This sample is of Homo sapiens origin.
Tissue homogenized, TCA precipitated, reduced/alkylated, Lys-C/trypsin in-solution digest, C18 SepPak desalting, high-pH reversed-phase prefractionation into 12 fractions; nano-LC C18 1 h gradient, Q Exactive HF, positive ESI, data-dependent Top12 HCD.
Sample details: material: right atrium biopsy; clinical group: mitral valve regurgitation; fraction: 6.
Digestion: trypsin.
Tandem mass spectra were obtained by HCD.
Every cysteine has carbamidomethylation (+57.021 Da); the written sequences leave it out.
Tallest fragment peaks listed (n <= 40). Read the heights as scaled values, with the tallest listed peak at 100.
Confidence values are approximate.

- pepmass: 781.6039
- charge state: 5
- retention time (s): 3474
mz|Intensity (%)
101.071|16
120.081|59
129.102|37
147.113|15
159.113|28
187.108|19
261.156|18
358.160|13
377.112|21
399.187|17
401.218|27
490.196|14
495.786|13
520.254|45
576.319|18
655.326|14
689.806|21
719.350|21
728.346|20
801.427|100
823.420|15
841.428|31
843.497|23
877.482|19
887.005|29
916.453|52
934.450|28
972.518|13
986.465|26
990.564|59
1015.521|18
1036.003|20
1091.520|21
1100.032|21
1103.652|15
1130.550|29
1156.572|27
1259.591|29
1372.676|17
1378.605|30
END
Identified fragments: 990.564 -> b8, 120.081 -> imm(F), 520.254 -> y5, 129.102 -> y1-H2O, 1378.605 -> y14, 934.450 -> y26^3+, 1156.572 -> y22^2+, 986.465 -> y19^2+, 843.497 -> b7, 689.806 -> y14^2+, 1100.032 -> y21^2+, 377.112 -> internal SEC, 1091.520 -> y21-NH3^2+, 719.350 -> y7, 1036.003 -> y20^2+, 261.156 -> y2, 101.071 -> imm(Q), 147.113 -> y1, 1103.652 -> b9, 490.196 -> internal ISEC, 495.786 -> b8^2+
Candidate sequences:
1. IPVKYLEFISECIIQVLQSKHPGDFGADAQGAMNK (0.90)
Modified residues: only the fixed ones | Molecular formula: C175H275N45O52S2 | Bond coverage: 12 of 34 | Source protein: Myoglobin (MB, P02144) | Protein positions: 100-134 | Neutral mass: 3902.983 Da | Order taken from the database: I1-E7, S10-I13, L17-H21, P22-D28, A29-Q30, G31-M33